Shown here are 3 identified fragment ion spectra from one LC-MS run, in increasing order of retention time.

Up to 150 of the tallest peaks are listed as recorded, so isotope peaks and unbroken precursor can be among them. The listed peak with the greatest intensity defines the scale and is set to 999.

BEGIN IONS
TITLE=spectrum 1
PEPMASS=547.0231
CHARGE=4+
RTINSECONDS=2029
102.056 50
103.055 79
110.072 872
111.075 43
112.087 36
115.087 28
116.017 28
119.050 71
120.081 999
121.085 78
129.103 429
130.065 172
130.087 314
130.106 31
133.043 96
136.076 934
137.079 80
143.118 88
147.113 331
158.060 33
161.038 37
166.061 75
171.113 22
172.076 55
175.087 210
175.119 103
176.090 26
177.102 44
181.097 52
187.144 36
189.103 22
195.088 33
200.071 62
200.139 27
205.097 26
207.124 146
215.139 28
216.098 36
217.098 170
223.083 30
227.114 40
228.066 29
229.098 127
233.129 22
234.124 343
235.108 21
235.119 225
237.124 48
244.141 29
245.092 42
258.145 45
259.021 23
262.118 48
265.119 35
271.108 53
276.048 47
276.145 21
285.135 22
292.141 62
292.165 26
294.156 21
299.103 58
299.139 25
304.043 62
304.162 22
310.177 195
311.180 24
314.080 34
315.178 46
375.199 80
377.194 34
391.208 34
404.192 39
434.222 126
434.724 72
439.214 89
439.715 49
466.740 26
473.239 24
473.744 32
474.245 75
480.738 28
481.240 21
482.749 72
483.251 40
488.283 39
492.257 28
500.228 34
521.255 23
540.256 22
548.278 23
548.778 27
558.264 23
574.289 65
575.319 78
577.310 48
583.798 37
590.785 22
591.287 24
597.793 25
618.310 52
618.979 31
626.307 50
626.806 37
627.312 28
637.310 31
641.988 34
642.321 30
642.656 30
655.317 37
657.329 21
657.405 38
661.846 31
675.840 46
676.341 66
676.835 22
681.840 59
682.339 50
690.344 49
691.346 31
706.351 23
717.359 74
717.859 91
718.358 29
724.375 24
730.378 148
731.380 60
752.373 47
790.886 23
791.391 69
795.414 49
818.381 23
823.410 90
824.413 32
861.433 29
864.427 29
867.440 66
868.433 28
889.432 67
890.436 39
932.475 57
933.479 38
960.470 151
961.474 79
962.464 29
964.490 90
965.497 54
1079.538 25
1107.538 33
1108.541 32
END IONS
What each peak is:
147.113: y1
310.177: y2
473.239: y3
237.124: y3++
574.289: y4
730.378: y6
867.440: y7
434.222: y7++
964.490: y8
482.749: y8++
618.310: y15+++
641.988: y16+++
262.118: b2
129.103: y1-H2O
130.087: y1-NH3
292.165: y2-H2O
473.744: y8-H2O++
245.092: b2-NH3
234.124: a2
195.088: internal HG
207.124: internal HP-CO
235.119: internal HP
244.141: internal SR
258.145: internal GVT
265.119: internal YT
285.135: internal FH
292.141: internal PHG
294.156: internal HGV
315.178: internal ASR
391.208: internal PHGV
492.257: internal PHGVT
655.317: internal PHGVTY
110.072: imm H
112.087: imm R-NH3
120.081: imm F
136.076: imm Y
111.075: imm H isotope
121.085: imm F isotope
130.106: y1-H2O isotope
137.079: imm Y isotope
311.180: y2 isotope
434.724: y7++ isotope
483.251: y8++ isotope
642.321: y16+++ isotope
642.656: y16+++ 2nd isotope
731.380: y6 isotope
965.497: y8 isotope
Candidate: NFASRPYTFHPHGVTYYK - very high
Modifications: none | Error: +4.2 ppm | Matched intensity: 57% | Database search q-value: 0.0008 | Taxon: Equus caballus

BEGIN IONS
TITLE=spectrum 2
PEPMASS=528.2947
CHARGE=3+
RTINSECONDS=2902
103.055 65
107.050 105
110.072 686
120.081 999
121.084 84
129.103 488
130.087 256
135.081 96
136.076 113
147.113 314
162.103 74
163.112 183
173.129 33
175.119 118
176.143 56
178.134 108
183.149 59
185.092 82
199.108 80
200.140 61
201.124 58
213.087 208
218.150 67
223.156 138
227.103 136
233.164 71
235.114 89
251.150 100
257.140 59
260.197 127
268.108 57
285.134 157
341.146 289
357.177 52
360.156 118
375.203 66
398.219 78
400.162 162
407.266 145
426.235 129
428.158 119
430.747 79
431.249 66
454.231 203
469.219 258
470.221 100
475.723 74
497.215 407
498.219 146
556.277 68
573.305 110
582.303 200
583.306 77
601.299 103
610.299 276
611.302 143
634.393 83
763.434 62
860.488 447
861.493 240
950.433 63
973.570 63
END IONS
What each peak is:
147.113: y1
260.197: y2
407.266: y3
634.393: y5
763.434: y6
860.488: y7
430.747: y7++
973.570: y8
610.299: b5
129.103: y1-H2O
130.087: y1-NH3
183.149: a2
582.303: a5
185.092: internal PD-CO
199.108: internal PE-CO
213.087: internal PD
223.156: internal HI-CO
227.103: internal PE
251.150: internal HI
257.140: internal FH-CO
285.134: internal FH
341.146: internal PEN
357.177: internal ENL
360.156: internal PDF
375.203: internal NLF
398.219: internal FHI
400.162: internal DFH
454.231: internal IPEN
497.215: internal PDFH
601.299: internal PENLF
110.072: imm H
120.081: imm F
121.084: imm F isotope
431.249: y7++ isotope
498.219: internal PDFH isotope
583.306: a5 isotope
611.302: b5 isotope
861.493: y7 isotope
Candidate: LPDFHIPENLFLK - very high
Modifications: none | Error: +4.3 ppm | Matched intensity: 77% | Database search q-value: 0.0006 | Taxon: Equus caballus

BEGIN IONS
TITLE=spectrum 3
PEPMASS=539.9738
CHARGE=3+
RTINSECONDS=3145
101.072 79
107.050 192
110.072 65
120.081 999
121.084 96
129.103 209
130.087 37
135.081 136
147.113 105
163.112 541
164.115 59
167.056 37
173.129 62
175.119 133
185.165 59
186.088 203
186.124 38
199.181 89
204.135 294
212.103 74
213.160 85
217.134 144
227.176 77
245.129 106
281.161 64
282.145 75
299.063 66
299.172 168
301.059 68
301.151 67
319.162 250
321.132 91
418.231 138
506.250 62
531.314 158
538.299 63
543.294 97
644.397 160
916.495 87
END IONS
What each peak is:
147.113: y1
204.135: y2
319.162: y3
418.231: y4
531.314: y5
644.397: y6
186.088: b2
299.172: b3
543.294: b5
129.103: y1-H2O
130.087: y1-NH3
186.124: y2-H2O
301.151: y3-H2O
281.161: b3-H2O
282.145: b3-NH3
101.072: a1
185.165: internal VL-CO
199.181: internal LL-CO
213.160: internal VL
217.134: internal PF-CO
227.176: internal LL
245.129: internal PF
120.081: imm F
121.084: imm F isotope
Candidate: QGIPFFGQVLLVDGK - very high
Modifications: none | Error: +4.3 ppm | Matched intensity: 69% | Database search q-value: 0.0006 | Taxon: Equus caballus

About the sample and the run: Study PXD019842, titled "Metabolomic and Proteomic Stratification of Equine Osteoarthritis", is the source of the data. The sample was obtained from Equus caballus. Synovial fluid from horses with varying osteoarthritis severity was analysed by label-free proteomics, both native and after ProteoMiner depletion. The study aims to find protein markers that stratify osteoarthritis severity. Experimental condition: material: synovial fluid; extract: native (no depletion). Digest: trypsin. Instrument: Q Exactive.